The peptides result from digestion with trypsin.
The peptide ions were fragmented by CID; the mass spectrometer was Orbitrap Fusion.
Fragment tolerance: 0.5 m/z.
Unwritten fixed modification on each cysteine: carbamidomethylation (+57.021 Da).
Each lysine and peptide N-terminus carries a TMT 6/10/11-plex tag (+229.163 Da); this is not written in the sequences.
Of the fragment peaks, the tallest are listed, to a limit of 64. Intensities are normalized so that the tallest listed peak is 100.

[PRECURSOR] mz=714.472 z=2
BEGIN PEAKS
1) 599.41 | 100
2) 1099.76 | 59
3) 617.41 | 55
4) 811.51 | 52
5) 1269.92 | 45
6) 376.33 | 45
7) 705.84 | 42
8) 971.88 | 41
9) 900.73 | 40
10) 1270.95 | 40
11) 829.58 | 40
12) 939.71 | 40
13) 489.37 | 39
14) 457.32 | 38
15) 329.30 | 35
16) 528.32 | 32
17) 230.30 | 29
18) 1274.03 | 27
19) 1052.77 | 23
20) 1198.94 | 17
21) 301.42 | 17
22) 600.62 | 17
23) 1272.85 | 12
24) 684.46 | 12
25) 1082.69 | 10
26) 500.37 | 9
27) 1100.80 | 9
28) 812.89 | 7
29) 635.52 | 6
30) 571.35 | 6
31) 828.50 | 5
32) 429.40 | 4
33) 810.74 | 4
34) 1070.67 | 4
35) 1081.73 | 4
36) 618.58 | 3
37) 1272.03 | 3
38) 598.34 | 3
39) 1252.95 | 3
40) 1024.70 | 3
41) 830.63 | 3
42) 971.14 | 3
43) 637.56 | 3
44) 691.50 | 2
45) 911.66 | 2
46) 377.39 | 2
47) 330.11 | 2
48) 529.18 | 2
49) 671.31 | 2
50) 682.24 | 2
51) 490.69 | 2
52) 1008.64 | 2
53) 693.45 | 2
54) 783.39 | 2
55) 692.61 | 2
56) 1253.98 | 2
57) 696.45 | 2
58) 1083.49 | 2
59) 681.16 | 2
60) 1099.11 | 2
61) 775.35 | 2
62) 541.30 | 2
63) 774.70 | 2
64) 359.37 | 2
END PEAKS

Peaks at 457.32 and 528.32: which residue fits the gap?
Difference 71.00, in line with alanine (A) (residue mass 71.04).

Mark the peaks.
301.42 = a1 | 329.30 = b1 | 376.33 = y1 | 377.39 = y1 M+1 | 429.40 = a2 | 457.32 = b2 | 489.37 = y2 | 500.37 = a3 | 528.32 = b3 | 529.18 = b3 M+1 | 571.35 = a4 | 599.41 = b4 or y3-H2O | 617.41 = y3 | 618.58 = y3 M+1 | 684.46 = a5 | 705.84 = precursor-H2O^2 | 811.51 = b6 | 829.58 = y5 | 830.63 = y5 M+1 | 900.73 = y6 | 911.66 = a7 | 939.71 = b7 | 971.88 = y7 | 1024.70 = a8 | 1052.77 = b8 | 1081.73 = y8-H2O | 1082.69 = y8-NH3 | 1083.49 = y8-NH3 M+1 | 1099.76 = y8 | 1100.80 = y8 M+1

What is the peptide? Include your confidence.
VQAALVQLK
Reliability: confident, 99%
Other candidates: nothing close

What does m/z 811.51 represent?
That peak, m/z 811.51, is b6: the first 6 residues (VQAALV), charge 1+.

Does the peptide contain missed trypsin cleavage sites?
No missed sites.

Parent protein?
G domain-containing protein (PAPYR_382, A0ABQ8UYD6), residues 338 to 346.

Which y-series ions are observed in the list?
y1, y2, y3, y5, y6, y7 and y8.